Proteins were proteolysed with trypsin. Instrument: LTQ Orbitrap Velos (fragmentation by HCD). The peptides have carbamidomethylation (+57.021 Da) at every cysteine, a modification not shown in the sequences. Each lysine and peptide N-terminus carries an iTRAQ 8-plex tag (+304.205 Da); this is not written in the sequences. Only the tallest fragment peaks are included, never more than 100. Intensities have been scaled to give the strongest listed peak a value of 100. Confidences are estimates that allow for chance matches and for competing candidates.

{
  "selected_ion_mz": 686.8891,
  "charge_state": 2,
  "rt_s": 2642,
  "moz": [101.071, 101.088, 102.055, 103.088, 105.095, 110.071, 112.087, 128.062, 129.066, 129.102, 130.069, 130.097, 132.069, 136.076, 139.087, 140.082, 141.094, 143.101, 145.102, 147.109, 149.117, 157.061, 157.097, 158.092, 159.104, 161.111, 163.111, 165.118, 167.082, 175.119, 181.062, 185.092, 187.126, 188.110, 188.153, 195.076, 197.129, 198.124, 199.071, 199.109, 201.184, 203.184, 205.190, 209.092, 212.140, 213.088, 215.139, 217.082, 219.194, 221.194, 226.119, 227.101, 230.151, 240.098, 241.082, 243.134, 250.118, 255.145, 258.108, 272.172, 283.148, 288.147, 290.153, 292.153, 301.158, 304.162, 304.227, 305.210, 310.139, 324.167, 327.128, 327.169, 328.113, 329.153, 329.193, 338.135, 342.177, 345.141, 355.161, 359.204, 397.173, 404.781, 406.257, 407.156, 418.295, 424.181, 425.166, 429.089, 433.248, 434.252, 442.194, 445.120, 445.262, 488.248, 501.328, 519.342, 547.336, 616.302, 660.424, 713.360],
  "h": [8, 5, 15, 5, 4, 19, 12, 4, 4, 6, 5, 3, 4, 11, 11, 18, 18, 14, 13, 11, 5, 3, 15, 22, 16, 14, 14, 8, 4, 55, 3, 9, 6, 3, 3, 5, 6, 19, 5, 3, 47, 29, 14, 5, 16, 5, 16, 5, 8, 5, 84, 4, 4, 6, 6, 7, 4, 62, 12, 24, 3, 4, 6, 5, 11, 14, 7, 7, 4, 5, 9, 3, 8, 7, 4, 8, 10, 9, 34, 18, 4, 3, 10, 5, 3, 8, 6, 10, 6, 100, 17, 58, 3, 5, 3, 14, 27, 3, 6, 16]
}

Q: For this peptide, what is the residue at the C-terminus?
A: Residue: arginine (R).

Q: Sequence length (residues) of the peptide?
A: Peptide length = 9 residues.

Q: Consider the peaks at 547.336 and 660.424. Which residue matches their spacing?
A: Measured gap 113.088 versus residue mass 113.084: a match to leucine or isoleucine (L/I).

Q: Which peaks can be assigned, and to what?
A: 175.119 y1, 272.172 y2, 359.204 y3, 488.248 y4, 616.302 y5, 713.360 y6, 434.252 b1, 547.336 b2, 660.424 b3, 158.092 y1-NH3, 255.145 y2-NH3, 342.177 y3-NH3, 406.257 a1, 519.342 a2, 327.128 internal QES-H2O, 345.141 internal QES, 355.161 internal PQE, 442.194 internal PQES, 101.071 immonium Q, 102.055 immonium E, 112.087 immonium R-NH3, 305.210 cleaved tag

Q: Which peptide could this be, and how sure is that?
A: ELIPQESPR
Confidence in the match: 99%

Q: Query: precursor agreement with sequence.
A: Using the theoretical m/z of 686.8905, one obtains an error of -2.1 ppm.

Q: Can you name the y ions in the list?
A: y1, y2, y3, y4, y5 and y6.

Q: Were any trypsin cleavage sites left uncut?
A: None present.